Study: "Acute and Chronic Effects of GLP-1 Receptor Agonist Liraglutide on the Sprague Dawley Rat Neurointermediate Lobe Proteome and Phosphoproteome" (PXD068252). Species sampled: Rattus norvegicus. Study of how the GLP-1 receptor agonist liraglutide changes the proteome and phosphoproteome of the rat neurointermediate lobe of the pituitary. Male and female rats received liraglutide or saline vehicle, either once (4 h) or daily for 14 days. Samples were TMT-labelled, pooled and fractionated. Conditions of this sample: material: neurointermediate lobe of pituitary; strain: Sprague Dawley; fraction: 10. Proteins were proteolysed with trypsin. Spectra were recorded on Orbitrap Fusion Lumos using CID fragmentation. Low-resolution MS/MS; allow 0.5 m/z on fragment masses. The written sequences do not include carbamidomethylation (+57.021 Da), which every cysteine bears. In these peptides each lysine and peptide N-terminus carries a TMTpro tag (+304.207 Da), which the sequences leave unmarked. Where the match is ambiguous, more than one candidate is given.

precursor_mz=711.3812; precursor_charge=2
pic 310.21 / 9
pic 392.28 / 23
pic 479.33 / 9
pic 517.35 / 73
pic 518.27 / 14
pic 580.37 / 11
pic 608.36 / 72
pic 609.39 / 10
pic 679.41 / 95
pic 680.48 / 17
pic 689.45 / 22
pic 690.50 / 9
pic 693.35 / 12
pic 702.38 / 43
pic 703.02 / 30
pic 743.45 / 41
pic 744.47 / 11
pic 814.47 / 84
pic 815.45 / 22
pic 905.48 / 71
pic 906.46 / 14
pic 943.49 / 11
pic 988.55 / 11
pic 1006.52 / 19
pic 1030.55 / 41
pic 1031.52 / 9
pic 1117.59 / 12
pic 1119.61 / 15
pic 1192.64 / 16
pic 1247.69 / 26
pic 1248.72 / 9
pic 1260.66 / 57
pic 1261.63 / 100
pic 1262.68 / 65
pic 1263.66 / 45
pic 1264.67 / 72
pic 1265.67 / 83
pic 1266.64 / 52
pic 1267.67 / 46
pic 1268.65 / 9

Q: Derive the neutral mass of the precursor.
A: The value is 1420.748 Da, the product of (m/z − 1.00728) and 2.

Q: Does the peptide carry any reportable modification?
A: No, none to report.

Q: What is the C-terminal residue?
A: R = arginine.

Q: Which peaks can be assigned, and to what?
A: {"517.35": "y4", "743.45": "y6", "814.47": "y7", "943.49": "y8", "1030.55": "y9", "392.28": "b1", "479.33": "b2", "608.36": "b3", "679.41": "b4", "905.48": "b6", "1006.52": "b7", "1119.61": "b8", "1247.69": "b9", "988.55": "b7-H2O", "580.37": "a3", "702.38": "precursor-H2O++", "518.27": "y4 iso1", "609.39": "b3 iso1", "680.48": "b4 iso1", "744.47": "y6 iso1", "815.45": "y7 iso1", "906.46": "b6 iso1", "1031.52": "y9 iso1", "1248.72": "b9 iso1"}

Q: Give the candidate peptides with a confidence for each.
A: SSEAPETLQR
P(correct): 0.99
Runners-up: nothing close

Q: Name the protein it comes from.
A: Threonine--tRNA ligase, mitochondrial (Tars2, Q68FW7), residues 271 to 280.

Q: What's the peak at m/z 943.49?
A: The signal at m/z 943.49 corresponds to y8, namely the last 8 residues (EAPETLQR), charge 1+.